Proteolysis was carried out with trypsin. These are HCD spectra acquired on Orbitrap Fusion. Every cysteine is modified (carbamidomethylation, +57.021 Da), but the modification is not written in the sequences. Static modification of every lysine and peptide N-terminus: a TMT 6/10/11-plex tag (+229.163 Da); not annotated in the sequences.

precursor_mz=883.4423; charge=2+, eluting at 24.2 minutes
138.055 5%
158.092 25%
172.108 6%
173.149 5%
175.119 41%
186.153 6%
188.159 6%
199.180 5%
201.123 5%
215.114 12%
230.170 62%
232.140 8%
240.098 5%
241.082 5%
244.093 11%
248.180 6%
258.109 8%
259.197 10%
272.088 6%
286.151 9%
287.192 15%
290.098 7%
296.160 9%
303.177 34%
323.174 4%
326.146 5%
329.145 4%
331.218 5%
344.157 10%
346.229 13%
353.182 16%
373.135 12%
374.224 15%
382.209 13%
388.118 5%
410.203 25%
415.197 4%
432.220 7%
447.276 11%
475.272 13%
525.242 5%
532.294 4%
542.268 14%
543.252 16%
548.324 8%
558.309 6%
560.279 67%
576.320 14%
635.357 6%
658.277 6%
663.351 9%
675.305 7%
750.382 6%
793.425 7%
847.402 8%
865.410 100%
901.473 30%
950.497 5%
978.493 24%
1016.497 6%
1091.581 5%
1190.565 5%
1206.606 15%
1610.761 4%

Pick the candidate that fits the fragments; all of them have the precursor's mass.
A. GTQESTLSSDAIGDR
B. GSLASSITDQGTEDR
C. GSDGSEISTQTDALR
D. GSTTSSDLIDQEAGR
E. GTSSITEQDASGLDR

D, that is, GSTTSSDLIDQEAGR.

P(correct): 99%
Ions assigned:
865.410 → b7
560.279 → y5
230.170 → tag ion
175.119 → y1
303.177 → y3
901.473 → y8
158.092 → y1-NH3
978.493 → b8
543.252 → y5-NH3
1206.606 → b10
374.224 → b2
287.192 → b1
542.268 → y5-H2O
576.320 → b4
475.272 → b3
346.229 → a2
373.135 → internal DQE
215.114 → y2-NH3
244.093 → internal DQ
447.276 → a3
259.197 → a1
663.351 → b5
286.151 → y3-NH3
548.324 → a4
847.402 → b7-H2O
232.140 → y2
258.109 → internal QE
675.305 → y6
290.098 → internal SSD
432.220 → y4
750.382 → b6
272.088 → internal SSD-H2O
1016.497 → y9
635.357 → a5
658.277 → y6-NH3
558.309 → b4-H2O
950.497 → a8
1091.581 → b9
1190.565 → y11
240.098 → internal QE-H2O
415.197 → y4-NH3
329.145 → internal QEA